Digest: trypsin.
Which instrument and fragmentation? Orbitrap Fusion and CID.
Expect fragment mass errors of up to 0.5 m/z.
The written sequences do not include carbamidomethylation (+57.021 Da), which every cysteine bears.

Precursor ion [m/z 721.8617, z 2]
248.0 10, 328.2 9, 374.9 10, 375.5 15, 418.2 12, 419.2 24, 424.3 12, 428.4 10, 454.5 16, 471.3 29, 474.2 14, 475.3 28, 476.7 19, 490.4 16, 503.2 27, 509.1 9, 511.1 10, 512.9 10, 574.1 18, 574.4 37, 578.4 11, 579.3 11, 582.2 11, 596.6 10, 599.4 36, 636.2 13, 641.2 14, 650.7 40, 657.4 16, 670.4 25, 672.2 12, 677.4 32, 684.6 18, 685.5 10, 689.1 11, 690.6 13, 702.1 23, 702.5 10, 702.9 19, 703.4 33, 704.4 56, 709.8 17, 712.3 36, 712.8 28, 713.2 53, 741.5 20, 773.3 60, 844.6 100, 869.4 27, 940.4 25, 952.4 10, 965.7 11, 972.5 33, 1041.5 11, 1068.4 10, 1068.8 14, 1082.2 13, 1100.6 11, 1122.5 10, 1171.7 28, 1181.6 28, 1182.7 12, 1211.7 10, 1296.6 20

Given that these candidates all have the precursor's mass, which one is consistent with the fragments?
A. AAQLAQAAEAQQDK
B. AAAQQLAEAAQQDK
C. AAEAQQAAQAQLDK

C fits best. Tally of matched b and y ions: 3 for A, 3 for B and 19 for C.

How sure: firm
Marked peaks: 375.5 [y3] | 471.3 [b5] | 503.2 [y4] | 574.4 [y5] | 582.2 [b6-NH3] | 599.4 [b6] | 650.7 [y12++] | 670.4 [b7] | 702.5 [y6] | 713.2 [precursor-H2O++] | 741.5 [b8] | 773.3 [y7] | 844.6 [y8] | 869.4 [b9] | 940.4 [b10] | 972.5 [y9] | 1068.4 [b11] | 1100.6 [y10] | 1171.7 [y11] | 1181.6 [b12] | 1182.7 [b12 13C] | 1296.6 [b13]